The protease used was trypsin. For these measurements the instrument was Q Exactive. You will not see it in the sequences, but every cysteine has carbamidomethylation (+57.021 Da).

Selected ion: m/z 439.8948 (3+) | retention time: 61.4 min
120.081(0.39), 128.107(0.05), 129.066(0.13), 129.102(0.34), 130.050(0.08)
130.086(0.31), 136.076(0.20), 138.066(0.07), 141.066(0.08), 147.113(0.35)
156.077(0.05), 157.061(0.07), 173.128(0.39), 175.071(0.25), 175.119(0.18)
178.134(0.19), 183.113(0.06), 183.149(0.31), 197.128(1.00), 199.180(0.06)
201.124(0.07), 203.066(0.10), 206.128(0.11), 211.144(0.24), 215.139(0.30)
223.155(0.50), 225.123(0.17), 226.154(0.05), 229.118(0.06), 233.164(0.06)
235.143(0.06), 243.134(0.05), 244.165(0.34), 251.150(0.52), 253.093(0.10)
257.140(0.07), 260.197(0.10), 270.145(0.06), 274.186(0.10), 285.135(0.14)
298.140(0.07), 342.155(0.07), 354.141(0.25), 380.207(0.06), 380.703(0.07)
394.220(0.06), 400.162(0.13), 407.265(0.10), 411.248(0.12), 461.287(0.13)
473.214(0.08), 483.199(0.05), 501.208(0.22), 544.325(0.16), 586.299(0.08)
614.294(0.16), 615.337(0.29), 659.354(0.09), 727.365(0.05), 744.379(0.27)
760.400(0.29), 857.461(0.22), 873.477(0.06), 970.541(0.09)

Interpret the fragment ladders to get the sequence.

The precursor, m/z 439.8948 with charge state 3+, has neutral mass 1316.663 Da.

From the C-terminus, the y series, with water plus one proton (19.018) as its origin:
y1 147.113: +128.095 = K
y2 260.197: +113.084 = L/I
y3 407.265: +147.068 = F
y4 544.325: +137.060 = H
y5 659.354: +115.029 = D
y6 760.400: +101.046 = T
y7 873.477: +113.077 = L/I
MH+ exceeds the last y ion by 444.19, corresponding to an open gap

The steps fix [gap 444.19]LTDHFLK, where a mass stands for residues that they leave open. Any L could be I.

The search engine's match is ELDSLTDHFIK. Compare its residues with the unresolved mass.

ELDS weighs 444.186, for the gap of 444.19.
The whole peptide comes to 1316.661 Da, against 1316.663 measured.

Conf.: secure, 99%
Peak assignments:
imm F 120.081
y1+ 147.113
y1-H2O+ 129.102
y1-NH3+ 130.086
a2+ 215.139
y6+ 760.400
internal TDH 354.141
internal TDHF 501.208
b2-H2O+ 225.123
y4+ 544.325
internal DHF 400.162
y3+ 407.265
y2+ 260.197
y5+ 659.354
y10-NH3++ 586.299
y6++ 380.703
y7+ 873.477
b2+ 243.134